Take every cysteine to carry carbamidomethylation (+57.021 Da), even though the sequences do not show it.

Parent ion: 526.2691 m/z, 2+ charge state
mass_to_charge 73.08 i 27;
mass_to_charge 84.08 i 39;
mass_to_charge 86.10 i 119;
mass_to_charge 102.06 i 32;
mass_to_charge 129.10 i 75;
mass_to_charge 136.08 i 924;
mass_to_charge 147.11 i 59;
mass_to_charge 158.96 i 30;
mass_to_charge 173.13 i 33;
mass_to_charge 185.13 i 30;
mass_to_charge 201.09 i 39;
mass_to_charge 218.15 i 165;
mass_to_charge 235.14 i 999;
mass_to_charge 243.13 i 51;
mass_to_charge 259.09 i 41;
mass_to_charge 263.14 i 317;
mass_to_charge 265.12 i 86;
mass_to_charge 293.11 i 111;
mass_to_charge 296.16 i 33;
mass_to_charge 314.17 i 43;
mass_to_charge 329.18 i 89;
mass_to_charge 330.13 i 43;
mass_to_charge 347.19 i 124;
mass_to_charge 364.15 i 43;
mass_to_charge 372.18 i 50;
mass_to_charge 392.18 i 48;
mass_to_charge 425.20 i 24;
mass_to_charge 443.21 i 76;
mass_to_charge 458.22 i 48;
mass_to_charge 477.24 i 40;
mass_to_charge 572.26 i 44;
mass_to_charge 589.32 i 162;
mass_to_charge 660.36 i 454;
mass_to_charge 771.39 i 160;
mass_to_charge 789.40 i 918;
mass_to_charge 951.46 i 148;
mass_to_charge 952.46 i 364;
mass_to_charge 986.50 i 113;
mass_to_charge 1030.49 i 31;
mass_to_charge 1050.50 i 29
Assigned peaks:
84.08 imm K-NH3
86.10 imm L/I
102.06 imm E
129.10 y1-H2O
136.08 imm Y
147.11 y1
185.13 AL internal
201.09 EA internal
218.15 y2
235.14 a2
243.13 LE internal
259.09 EE internal
263.14 b2
265.12 YE-CO internal
293.11 YE internal
296.16 EAL-H2O internal
314.17 EAL internal
329.18 y3-H2O
330.13 EEA internal
347.19 y3
364.15 YEA internal
372.18 LEE internal
392.18 b3
443.21 EALE internal
458.22 y4-H2O
477.24 YEAL internal
589.32 y5
660.36 y6
771.39 y7-H2O
789.40 y7
952.46 y8
Peptide call: VYEALEEAK
How sure: 99%
Not ruled out: -
Chemical formula: C47H74N10O17
Theoretical neutral mass: 1050.5233 Da
Mass error: +0.3 ppm
Share of listed intensity explained: 92%
Backbone bonds with an ion: 7 of 8
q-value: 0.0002
Protein's organism: Nitrososphaera viennensis
Precursor neutral mass: 1050.524 Da
Residues the ladder does not order: L5-E6

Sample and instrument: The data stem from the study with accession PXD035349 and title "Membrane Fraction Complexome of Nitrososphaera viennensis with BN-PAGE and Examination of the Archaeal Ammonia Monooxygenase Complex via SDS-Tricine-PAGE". The origin of the sample is Nitrososphaera viennensis EN76. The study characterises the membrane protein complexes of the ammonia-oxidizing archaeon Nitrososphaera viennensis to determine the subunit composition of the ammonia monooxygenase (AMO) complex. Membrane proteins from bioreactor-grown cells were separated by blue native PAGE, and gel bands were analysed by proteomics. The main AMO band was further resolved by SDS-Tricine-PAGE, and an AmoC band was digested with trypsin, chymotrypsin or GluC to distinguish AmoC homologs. Digestion protease: trypsin. Run on Q Exactive HF. Processing: isotope clusters collapsed and converted to charge 1; other peaks left as measured.